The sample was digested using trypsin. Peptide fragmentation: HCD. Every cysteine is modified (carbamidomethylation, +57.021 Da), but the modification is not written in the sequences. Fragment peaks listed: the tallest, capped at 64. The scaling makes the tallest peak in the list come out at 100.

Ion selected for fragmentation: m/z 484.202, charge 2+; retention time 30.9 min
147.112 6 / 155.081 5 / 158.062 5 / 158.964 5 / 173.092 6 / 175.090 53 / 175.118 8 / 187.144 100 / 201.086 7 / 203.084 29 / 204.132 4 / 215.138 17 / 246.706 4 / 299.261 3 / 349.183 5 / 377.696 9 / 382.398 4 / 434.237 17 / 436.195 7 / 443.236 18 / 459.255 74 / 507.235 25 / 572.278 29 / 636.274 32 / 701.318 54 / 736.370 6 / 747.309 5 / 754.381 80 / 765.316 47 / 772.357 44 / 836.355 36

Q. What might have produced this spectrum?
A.
1) MAEEAM[+15.9949]NR, probability 0.99

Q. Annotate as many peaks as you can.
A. a2 at 175.090; y1 at 175.118; b2 at 203.084; y3 at 436.195; y4-CH4SO at 443.236; y4 at 507.235; y5-CH4SO at 572.278; y5 at 636.274; y6-CH4SO at 701.318; y6-H2O at 747.309; y6 at 765.316; y7-CH4SO at 772.357; y7 at 836.355